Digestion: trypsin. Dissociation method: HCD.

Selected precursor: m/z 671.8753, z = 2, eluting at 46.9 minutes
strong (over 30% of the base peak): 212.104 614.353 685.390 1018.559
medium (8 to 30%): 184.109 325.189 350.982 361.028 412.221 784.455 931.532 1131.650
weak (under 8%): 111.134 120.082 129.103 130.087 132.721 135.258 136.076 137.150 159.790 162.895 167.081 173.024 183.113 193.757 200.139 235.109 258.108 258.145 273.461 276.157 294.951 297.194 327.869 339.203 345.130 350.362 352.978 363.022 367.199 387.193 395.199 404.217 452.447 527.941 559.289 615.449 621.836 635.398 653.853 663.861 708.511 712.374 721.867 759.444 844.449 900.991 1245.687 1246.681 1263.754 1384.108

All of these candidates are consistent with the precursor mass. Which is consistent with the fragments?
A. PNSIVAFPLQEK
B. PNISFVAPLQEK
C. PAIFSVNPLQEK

B

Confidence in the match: almost certain
Interpreted peaks: {"b2": 212.104, "y5": 614.353, "y9": 1018.559, "y6": 685.390, "b3": 325.189, "y7": 784.455, "y8": 931.532, "b4": 412.221, "y10": 1131.650, "a2": 184.109, "internal PLQ": 339.203, "y11+i": 1246.681, "immonium F": 120.082, "a3": 297.194, "y11": 1245.687, "b5": 559.289, "y1-18": 129.103, "y3": 404.217, "y1-17": 130.087, "y2-18": 258.145, "internal SF": 235.109, "b7-17": 712.374, "y3-17": 387.193, "y2": 276.157, "internal QE": 258.108}